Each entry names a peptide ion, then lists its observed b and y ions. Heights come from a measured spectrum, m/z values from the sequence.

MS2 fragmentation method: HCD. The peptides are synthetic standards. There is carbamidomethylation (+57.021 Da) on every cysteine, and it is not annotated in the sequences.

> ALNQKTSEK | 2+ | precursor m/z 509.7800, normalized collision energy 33
147.113,6387 <y(1)>;
185.128,3591 <b(2)>;
276.155,815 <y(2)>;
299.171,779 <b(3)>;
363.187,2065 <y(3)>;
417.719,4573 <y(7)++>;
427.230,475 <b(4)>;
464.235,4089 <y(4)>;
474.261,3035 <y(8)++>;
592.330,4109 <y(5)>;
656.373,596 <b(6)>;
720.389,2747 <y(6)>;
743.405,541 <b(7)>;
834.432,10000 <y(7)>;
872.447,493 <b(8)>

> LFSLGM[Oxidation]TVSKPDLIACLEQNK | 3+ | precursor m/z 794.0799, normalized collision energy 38
147.113,1708 <y(1)>;
261.156,10000 <y(2)>;
261.160,10000 <b(2)>;
348.192,3789 <b(3)>;
389.214,2155 <y(3)>;
518.257,2808 <y(4)>;
631.341,2188 <y(5)>;
714.879,477 <y(12)++>;
758.395,494 <y(13)++>;
791.372,3159 <y(6)>;
862.409,5122 <y(7)>;
960.482,319 <y(17)++>;
975.493,1271 <y(8)>;
1088.577,966 <y(9)>;
1203.604,546 <y(10)>;
1300.657,5317 <y(11)>;
1428.752,592 <y(12)>;
1515.784,1010 <y(13)>

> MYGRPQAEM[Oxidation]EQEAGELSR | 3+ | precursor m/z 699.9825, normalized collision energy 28
175.119,826 <y(1)>;
262.151,1204 <y(2)>;
295.111,1116 <b(2)>;
316.672,182 <y(6)++>;
352.133,277 <b(3)>;
375.235,2158 <y(3)>;
402.695,224 <b(7)++>;
467.216,1228 <b(8)++>;
504.278,1064 <y(4)>;
508.234,2864 <b(4)>;
509.744,218 <y(9)++>;
540.734,1853 <b(9)++>;
561.299,7334 <y(5)>;
583.261,676 <y(10)++>;
605.255,2053 <b(10)++>;
632.336,10000 <y(6)>;
669.284,1974 <b(11)++>;
733.345,1907 <b(6)>;
733.806,1680 <b(12)++>;
761.379,8345 <y(7)>;
769.324,562 <b(13)++>;
795.857,930 <y(14)++>;
804.382,1687 <b(7)>;
873.907,181 <y(15)++>;
889.437,3542 <y(8)>;
902.418,6304 <y(16)++>;
933.425,4111 <b(8)>;
983.950,4216 <y(17)++>;
1018.480,2046 <y(9)>;
1080.460,1646 <b(9)>;
1165.515,667 <y(10)>;
1209.503,1875 <b(10)>;
1337.561,314 <b(11)>